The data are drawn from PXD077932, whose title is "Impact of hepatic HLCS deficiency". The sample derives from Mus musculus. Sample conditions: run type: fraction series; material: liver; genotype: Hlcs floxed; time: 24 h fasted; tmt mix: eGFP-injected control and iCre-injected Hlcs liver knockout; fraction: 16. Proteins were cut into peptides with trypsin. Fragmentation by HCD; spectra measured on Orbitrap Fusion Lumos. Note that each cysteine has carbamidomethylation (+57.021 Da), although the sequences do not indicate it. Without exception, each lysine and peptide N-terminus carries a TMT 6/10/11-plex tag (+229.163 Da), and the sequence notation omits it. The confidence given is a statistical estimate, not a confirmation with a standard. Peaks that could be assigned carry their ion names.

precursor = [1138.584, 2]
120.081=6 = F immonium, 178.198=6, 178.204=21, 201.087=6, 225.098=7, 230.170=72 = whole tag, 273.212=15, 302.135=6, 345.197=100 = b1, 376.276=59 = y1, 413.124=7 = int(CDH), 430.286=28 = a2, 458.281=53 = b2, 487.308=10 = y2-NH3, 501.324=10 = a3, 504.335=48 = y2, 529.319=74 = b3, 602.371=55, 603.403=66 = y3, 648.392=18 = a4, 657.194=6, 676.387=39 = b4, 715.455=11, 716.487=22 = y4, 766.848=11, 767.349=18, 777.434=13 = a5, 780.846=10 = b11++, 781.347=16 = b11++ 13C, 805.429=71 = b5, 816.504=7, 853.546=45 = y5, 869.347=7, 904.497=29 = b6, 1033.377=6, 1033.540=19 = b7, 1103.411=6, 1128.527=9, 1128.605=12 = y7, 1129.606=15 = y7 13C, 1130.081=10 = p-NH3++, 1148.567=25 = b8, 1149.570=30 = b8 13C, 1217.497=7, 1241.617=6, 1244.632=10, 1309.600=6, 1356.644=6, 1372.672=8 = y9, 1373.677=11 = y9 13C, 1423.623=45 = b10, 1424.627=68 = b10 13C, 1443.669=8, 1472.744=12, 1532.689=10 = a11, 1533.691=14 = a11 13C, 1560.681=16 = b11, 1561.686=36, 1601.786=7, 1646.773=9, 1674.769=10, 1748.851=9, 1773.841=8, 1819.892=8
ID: DIAFEVEDCDHIVQK
Match confidence: firm
Elemental formula: C94[13C]8H160N22[15N]2O32S
Share of listed intensity explained: 76%
Cleavages seen: 13 of 14
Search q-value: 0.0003
Precursor neutral mass: 2275.153 Da